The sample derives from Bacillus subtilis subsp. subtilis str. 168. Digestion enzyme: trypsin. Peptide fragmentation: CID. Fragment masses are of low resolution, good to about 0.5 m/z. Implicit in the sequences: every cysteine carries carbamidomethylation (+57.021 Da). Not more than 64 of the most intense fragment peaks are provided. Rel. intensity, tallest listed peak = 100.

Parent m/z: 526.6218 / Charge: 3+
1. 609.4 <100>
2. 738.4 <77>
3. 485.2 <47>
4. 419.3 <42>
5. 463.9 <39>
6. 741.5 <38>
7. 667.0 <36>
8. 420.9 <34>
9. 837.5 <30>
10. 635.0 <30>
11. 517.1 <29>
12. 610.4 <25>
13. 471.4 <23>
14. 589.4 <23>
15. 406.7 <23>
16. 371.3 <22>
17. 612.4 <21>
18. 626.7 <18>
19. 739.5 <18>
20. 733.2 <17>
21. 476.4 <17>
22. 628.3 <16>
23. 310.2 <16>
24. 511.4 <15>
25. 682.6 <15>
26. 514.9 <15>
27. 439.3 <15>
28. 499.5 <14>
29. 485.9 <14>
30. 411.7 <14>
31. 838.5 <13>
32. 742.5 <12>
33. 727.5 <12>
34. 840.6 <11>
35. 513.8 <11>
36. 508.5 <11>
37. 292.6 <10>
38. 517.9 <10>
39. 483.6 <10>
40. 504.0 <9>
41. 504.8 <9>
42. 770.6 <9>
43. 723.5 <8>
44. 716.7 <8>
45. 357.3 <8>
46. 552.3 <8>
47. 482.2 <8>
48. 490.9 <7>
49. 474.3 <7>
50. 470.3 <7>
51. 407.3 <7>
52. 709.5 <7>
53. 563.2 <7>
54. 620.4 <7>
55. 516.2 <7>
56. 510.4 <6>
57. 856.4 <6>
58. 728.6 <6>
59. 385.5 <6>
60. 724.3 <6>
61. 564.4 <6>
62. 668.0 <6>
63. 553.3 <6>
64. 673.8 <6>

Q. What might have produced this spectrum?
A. ITRAGIEVEGIEYK, probability 0.99

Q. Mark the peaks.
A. 609.4 -> y5 | 738.4 -> y6 | 485.2 -> b9 2+ | 419.3 -> y7 2+ | 741.5 -> b7 | 420.9 -> b8 2+ | 837.5 -> y7 | 635.0 -> b12 2+ | 610.4 -> y5 iso1 | 471.4 -> a5 | 371.3 -> b3 or b7 2+ | 612.4 -> b6 | 739.5 -> y6 iso1 | 733.2 -> y13 2+ | 476.4 -> b9-H2O 2+ | 310.2 -> y2 | 682.6 -> y12 2+ | 439.3 -> y3 | 838.5 -> y7 iso1 | 742.5 -> b7 iso1 | 840.6 -> b8 | 513.8 -> b10 2+ | 723.5 -> b7-H2O | 716.7 -> b13 2+ | 552.3 -> y4 | 482.2 -> b5-NH3

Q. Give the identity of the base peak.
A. m/z 609.4 is y5: the last 5 residues (GIEYK), charge 1+.